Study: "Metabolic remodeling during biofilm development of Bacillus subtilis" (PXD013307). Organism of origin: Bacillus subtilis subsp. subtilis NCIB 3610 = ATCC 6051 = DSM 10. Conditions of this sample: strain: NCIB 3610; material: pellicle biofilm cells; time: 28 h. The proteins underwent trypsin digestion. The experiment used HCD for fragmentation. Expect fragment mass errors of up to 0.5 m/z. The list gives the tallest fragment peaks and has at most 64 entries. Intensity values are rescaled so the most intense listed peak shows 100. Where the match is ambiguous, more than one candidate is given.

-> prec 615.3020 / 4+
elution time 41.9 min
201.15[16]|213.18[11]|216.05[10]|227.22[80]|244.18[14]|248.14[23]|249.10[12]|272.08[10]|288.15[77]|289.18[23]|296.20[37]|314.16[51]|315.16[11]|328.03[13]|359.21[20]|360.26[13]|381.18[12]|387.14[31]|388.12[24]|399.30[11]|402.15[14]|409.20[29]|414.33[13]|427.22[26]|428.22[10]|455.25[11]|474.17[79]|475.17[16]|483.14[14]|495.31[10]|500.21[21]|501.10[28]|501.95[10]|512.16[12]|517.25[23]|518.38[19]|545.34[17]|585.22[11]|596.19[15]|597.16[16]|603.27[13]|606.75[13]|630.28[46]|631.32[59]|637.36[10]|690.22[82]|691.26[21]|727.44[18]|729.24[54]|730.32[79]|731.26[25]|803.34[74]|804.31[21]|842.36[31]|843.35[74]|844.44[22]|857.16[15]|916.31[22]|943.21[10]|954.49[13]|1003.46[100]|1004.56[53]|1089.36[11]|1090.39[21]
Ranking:
1. IYHSLIQSGADAITMGNHTWDK, fairly high, 90%
Modifications: none | Elemental formula: C108H164N30O34S | Calculated mass: 2457.1747 Da | Precursor mass error: +1.7 ppm | Intensity explained: 11% | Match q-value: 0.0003 | Species: Bacillus subtilis | Observed mass: 2457.179 Da | Order not fixed by the main ion series: I1-H3, Q7-G9, A10-I13, T14-K22
Peak labels: 244.18 -> y2-18; 414.33 -> b3; 483.14 -> b4-18; 501.10 -> b4; 501.95 -> b4 iso1; 545.34 -> y9^2; 727.44 -> b6; 730.32 -> y13^2; 1089.36 -> y9